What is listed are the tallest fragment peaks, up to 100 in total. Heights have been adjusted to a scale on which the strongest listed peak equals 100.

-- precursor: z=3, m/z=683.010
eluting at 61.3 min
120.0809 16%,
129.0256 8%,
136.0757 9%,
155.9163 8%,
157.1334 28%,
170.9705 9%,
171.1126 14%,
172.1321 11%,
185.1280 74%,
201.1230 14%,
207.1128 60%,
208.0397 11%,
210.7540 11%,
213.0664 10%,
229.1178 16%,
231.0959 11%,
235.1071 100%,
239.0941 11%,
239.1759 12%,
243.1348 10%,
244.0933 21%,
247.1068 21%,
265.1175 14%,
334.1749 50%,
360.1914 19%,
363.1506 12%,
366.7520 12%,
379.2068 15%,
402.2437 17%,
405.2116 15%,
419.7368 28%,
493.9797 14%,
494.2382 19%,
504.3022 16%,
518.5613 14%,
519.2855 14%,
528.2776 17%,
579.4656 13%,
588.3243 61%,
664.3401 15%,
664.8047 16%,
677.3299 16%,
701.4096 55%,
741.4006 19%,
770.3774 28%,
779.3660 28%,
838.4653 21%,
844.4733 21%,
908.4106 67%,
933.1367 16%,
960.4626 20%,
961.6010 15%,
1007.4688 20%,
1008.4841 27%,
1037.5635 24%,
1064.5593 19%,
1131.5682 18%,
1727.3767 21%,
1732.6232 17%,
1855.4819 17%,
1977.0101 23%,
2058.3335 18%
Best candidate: DGDHAASTIAAAQHLWINR [90%]
Elemental formula: C88H135N29O28
Calculated mass: 2046.0031 Da
Cleavages seen: 5 of 18
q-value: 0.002
Explained peaks:
  402.2437 y3
  419.7368 y6 2+
  519.2855 y8 2+
  588.3243 y4
  664.8047 b14-H2O 2+
  677.3299 precursor-NH3 3+
  701.4096 y5
  838.4653 y6
  1037.5635 y8

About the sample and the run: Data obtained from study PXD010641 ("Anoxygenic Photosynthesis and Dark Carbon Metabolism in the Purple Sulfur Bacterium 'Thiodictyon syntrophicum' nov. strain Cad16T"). Material from Candidatus Thiodictyon syntrophicum str. Cad16 was analysed. The sample: strain: Cad16T; genome: GCA_002813775.1; material: cells from in situ dialysis bag culture; medium: autotrophic Pfennig's medium II; setting: Lake Cadagno chemocline, in situ. Proteins were proteolysed with trypsin. MS2 spectra: HCD, acquired on Q Exactive.